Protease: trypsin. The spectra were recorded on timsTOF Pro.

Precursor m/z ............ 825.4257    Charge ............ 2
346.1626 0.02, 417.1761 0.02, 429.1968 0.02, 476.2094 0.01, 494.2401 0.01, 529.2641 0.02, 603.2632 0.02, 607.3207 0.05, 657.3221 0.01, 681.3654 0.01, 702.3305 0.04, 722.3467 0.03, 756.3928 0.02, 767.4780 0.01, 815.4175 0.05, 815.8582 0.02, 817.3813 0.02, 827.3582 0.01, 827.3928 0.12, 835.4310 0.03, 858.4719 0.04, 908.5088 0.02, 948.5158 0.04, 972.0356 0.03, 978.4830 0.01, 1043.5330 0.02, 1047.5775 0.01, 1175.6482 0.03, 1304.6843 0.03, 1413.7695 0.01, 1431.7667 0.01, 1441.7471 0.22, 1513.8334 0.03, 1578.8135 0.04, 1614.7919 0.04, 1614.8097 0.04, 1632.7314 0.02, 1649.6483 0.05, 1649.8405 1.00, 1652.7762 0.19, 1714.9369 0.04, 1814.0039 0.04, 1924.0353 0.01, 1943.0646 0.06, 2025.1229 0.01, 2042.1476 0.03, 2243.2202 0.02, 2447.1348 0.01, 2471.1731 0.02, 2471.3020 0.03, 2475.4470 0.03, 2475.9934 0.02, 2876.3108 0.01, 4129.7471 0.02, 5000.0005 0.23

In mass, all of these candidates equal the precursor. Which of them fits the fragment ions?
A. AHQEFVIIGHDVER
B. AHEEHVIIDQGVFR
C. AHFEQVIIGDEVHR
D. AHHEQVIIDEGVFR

D

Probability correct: 99%
Fragment ions:
ion	m/z
b3	346.1626
int(HEQV)	494.2401
b5	603.2632
y5	607.3207
b6	702.3305
y6	722.3467
b7	815.4175
y7	835.4310
y8	948.5158
b9	1043.5330
y9	1047.5775
y10	1175.6482
y11	1304.6843
y12	1441.7471
y13	1578.8135
parent	1649.8405